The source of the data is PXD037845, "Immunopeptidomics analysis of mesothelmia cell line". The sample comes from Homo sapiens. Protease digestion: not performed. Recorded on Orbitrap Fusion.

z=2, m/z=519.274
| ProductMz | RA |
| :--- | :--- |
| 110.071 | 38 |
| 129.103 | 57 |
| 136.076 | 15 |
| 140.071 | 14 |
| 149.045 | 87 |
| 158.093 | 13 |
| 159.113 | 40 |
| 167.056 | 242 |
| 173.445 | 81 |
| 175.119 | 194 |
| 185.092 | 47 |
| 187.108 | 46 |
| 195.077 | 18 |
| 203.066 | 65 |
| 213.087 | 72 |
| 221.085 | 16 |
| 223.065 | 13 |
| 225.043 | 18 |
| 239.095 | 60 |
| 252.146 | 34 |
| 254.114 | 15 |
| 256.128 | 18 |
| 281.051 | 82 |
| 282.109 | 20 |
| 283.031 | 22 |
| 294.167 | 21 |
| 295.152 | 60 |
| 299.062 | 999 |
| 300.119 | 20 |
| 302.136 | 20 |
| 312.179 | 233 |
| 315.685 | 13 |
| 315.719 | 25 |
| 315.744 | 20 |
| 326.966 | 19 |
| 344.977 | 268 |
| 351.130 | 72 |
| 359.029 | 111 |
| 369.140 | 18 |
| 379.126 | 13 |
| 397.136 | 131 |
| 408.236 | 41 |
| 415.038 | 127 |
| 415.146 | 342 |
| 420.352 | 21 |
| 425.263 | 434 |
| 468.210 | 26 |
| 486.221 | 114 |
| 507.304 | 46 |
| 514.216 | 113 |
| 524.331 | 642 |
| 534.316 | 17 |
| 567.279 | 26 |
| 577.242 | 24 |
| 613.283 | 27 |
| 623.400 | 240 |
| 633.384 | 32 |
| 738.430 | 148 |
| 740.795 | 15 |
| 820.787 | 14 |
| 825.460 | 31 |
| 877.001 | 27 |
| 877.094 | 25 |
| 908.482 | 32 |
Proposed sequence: (pyro)-QTSDVVIHR, almost certain
PTMs: cyclisation to pyroglutamate on the N-terminus; Molecular formula: C44H72N14O15; Monoisotopic mass: 1036.5302 Da; Intensity explained: 53%; Backbone bonds with an ion: 7 of 8; Taxon: Homo sapiens; Precursor neutral mass: 1036.533 Da
What each peak is: [(110.071, "immonium H"), (158.093, "y1-NH3"), (175.119, "y1"), (185.092, "a2"), (195.077, "b2-H2O"), (203.066, "int(SD)"), (213.087, "b2"), (282.109, "b3-H2O"), (294.167, "y2-H2O"), (295.152, "y2-NH3"), (300.119, "b3"), (302.136, "int(SDV)"), (312.179, "y2"), (397.136, "b4-H2O"), (408.236, "y3-NH3"), (415.146, "b4"), (425.263, "y3"), (486.221, "a5"), (507.304, "y4-NH3"), (514.216, "b5"), (524.331, "y4"), (613.283, "b6"), (623.400, "y5"), (738.430, "y6"), (825.460, "y7")]